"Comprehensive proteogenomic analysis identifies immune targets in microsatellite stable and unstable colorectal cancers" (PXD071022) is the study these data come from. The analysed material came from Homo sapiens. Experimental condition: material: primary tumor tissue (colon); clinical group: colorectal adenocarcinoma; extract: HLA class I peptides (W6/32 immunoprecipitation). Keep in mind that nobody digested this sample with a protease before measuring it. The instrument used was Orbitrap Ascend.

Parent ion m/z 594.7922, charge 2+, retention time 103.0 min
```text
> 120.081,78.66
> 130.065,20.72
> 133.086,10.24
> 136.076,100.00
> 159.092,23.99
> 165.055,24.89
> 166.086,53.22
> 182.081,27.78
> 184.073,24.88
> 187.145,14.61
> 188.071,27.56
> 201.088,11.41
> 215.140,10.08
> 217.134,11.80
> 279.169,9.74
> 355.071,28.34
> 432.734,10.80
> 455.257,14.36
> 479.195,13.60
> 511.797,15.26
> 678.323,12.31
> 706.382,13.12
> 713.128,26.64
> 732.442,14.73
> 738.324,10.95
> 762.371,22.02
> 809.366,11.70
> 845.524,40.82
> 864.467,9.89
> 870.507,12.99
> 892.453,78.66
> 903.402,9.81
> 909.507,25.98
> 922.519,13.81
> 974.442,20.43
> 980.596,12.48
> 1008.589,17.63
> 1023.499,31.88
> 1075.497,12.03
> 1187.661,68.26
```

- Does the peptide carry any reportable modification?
  No.

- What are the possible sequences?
  ITAKEYWMF
Assignment confidence: 99%

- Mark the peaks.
  120.081 immonium F, 136.076 immonium Y, 159.092 immonium W, 166.086 y1, 187.145 a2, 215.140 b2, 479.195 internal EYW, 706.382 b6, 864.467 a7, 892.453 b7, 903.402 y6, 974.442 y7, 1023.499 b8, 1075.497 y8

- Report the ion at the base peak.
  Assignment for m/z 136.076: immonium Y, i.e. the immonium ion of tyrosine.

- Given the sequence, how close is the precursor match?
  The m/z should be 594.7915 in theory, so the error is +1.1 ppm.

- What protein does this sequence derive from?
  Equilibrative nucleoside transporter 3 (SLC29A3, Q9BZD2), residues 72 to 80.